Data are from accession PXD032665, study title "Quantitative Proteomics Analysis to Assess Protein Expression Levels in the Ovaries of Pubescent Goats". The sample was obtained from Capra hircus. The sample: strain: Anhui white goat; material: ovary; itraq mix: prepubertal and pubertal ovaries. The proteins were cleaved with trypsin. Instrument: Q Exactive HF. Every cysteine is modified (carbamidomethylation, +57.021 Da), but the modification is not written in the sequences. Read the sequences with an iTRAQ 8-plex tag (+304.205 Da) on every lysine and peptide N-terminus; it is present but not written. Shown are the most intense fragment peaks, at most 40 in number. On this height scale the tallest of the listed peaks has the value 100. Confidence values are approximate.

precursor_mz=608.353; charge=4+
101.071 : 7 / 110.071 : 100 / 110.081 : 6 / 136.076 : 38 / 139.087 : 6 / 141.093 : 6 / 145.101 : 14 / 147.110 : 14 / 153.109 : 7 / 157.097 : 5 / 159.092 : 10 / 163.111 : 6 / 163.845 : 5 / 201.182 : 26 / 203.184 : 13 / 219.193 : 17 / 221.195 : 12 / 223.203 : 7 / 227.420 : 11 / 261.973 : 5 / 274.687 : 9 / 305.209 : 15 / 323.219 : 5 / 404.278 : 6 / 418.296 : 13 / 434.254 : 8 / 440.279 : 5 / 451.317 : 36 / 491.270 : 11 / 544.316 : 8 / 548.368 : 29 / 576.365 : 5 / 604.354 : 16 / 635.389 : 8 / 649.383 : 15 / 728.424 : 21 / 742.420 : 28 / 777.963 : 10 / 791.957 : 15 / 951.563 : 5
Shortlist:
* EGIPVMRPLWVHYPK	near certain, 99%
Theoretical neutral mass: 2429.3867 Da | Share of listed intensity explained: 59% | Bonds covered: 9 of 14 | Precursor neutral mass: 2429.383 Da
Fragment assignments:
y1	451.317
y2	548.368
y2^2	274.687
b1	434.254
b2	491.270
b3	604.354
b7^2	544.316
b9^2	649.383
b10^2	742.420
b11^2	791.957
a3	576.365
Imm-H	110.071
Imm-Y	136.076
Imm-W	159.092
cleaved tag	305.209